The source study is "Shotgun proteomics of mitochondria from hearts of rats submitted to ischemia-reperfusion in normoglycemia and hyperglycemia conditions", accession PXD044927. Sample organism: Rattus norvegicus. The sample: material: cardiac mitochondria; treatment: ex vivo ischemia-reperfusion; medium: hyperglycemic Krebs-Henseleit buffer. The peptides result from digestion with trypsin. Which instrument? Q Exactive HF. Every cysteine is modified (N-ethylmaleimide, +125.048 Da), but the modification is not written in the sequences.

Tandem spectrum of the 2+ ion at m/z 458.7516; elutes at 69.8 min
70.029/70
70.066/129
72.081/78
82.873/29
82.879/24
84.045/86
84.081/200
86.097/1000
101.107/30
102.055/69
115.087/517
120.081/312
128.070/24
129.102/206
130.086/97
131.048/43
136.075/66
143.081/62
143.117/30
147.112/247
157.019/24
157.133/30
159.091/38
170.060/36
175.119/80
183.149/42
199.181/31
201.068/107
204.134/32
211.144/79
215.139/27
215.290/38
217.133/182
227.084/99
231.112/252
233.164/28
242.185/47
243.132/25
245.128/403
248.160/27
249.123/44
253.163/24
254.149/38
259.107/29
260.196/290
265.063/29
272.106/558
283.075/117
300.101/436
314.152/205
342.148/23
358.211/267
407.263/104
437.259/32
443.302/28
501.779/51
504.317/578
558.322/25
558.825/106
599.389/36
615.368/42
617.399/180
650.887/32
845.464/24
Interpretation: ACIPFLK
Posterior probability: 99%
Formula: C44H69N9O10S
Calculated monoisotopic mass: 915.4888 Da
Precursor error: -0.2 ppm
Backbone bonds with an ion: 6 of 6
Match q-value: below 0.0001
Order taken from the database: none
Fragment annotation:
- 70.07: imm. P
- 84.08: imm. K-NH3
- 86.10: imm. L/I
- 101.11: imm. K
- 120.08: imm. F
- 129.10: y1-H2O+
- 130.09: y1-NH3+
- 147.11: y1+
- 183.15: internal-IP-CO
- 211.14: internal-IP
- 217.13: internal-PF-CO
- 242.19: y2-H2O+
- 245.13: internal-PF
- 260.20: y2+
- 272.11: a2+
- 300.10: b2+
- 314.15: internal-CI-CO
- 342.15: internal-CI
- 358.21: internal-IPF
- 407.26: y3+
- 504.32: y4+
- 617.40: y5+
- 845.46: y6+